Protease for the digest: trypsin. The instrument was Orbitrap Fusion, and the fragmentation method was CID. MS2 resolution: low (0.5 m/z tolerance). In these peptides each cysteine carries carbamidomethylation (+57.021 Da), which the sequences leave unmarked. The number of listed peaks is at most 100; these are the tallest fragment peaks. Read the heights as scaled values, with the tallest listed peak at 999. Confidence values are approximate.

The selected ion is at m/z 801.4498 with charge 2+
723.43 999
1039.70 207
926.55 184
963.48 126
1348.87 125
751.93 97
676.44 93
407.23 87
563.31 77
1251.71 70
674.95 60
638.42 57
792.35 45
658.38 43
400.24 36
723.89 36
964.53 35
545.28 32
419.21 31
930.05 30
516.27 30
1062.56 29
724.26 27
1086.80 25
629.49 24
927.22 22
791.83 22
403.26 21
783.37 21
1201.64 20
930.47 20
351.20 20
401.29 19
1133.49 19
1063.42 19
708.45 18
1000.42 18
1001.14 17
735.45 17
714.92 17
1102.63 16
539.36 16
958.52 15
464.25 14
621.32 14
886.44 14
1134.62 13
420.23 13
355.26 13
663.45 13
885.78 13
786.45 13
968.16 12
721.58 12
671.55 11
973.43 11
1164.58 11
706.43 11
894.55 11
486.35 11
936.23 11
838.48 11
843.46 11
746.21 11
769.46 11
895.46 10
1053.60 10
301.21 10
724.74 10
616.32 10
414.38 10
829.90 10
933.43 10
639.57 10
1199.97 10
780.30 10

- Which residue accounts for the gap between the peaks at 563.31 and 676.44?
  The two peaks differ by 113.13; this matches leucine or isoleucine (L/I), residue mass 113.08.

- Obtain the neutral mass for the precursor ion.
  The calculation (m/z − 1.00728) × 2 returns 1600.885 Da.

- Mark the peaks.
  403.26: y(3) +NNR, 516.27: y(4) +L, 629.49: y(5) +L, 926.55: y(8) +PSL, 1039.70: y(9) +L, 1251.71: y(11) +PD, 1348.87: y(12) +P, 674.95: y(12)++, 723.43: y(13)++ +P, 751.93: y(14)++ +G, 563.31: b(6), 676.44: b(7) +L, 1086.80: b(11), 545.28: b(6)-H2O, 658.38: b(7)-H2O

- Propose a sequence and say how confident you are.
  VGPPPDLPSLLLNNR, secure, 99%

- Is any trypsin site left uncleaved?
  There are none.

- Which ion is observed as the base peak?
  The peak at m/z 723.43 is the ion y(13)++, which here means the last 13 residues (PPPDLPSLLLNNR), charge 2+.

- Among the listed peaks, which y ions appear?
  y3, y4, y5, y8, y9, y11, y12, y13 and y14.